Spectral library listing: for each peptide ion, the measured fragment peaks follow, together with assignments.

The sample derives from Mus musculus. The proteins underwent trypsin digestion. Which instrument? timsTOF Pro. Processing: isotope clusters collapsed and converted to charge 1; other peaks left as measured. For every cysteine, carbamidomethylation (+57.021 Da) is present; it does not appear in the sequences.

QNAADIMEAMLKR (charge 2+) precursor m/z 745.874
1473.721 | 100; 878.452 | 49 y7; 618.372 | 36 y5; 991.538 | 23 y8; 483.180 | 20 b5-NH3
314.138 | 16; 482.192 | 14 b5-H2O; 1108.560 | 12; 728.846 | 9; 1106.578 | 9 y9
889.435 | 6; 343.237 | 6; 624.810 | 6; 417.288 | 6; 544.781 | 6 y9-H2O²⁺
284.193 | 6; 413.136 | 6; 589.305 | 6 y10²⁺; 2084.950 | 5; 341.181 | 5
725.389 | 5; 586.292 | 5; 437.174 | 5; 554.289 | 5; 1177.612 | 5 y10
729.373 | 5; 788.470 | 5; 359.262 | 5; 465.168 | 5; 728.311 | 5
368.151 | 5 b4-NH3; 728.286 | 4; 553.801 | 4; 1248.661 | 4 y11; 1194.625 | 4
597.272 | 4; 706.858 | 4; 371.189 | 4 internal-AADI; 598.302 | 4; 354.140 | 4
1258.619 | 4; 501.219 | 4; 431.193 | 4 internal-ADIM; 603.802 | 4; 332.123 | 4
547.337 | 4 y4; 270.127 | 4; 1001.525 | 4; 1315.695 | 4; 898.410 | 3
367.170 | 3 b4-H2O; 1191.557 | 3; 961.411 | 3; 518.254 | 3; 826.452 | 3
1181.604 | 3; 399.269 | 3 y3-NH3; 727.865 | 3; 473.198 | 3; 875.383 | 3
946.433 | 3; 854.514 | 3; 940.496 | 3; 1231.636 | 3 y11-NH3
Conf.: 99%